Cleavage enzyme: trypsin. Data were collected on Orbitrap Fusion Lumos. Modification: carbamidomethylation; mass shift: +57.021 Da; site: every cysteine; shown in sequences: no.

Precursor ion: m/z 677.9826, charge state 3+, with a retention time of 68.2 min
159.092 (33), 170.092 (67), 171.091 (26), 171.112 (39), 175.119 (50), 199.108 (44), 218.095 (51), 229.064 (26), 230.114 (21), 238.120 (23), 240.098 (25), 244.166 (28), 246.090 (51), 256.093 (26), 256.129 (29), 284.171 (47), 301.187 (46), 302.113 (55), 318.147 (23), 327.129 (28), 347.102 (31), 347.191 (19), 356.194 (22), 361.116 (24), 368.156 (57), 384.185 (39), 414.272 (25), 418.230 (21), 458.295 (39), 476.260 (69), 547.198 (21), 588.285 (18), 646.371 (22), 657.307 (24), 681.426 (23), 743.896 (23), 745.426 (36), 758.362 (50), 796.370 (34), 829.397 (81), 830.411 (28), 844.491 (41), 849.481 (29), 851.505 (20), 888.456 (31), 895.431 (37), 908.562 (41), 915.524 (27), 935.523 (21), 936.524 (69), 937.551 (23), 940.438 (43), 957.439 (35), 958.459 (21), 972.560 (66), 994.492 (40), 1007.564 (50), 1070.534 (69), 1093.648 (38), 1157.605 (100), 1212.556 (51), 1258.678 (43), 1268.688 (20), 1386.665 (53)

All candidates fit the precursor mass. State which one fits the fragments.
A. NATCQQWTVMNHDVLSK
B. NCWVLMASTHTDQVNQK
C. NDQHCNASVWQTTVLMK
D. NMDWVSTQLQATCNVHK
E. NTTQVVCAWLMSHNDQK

Best fit: D
Count of matched b and y ions: 0 for A, 1 for B, 0 for C, 10 for D and 0 for E.

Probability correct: 99%
Identified fragments: 284.17 = y2; 657.31 = y5; 758.36 = y6; 829.40 = y7; 957.44 = y8; 1070.53 = y9; 1386.67 = y12; 246.09 = b2; 361.12 = b3; 547.20 = b4; 940.44 = y8-NH3; 229.06 = b2-NH3; 218.10 = a2; 159.09 = immonium W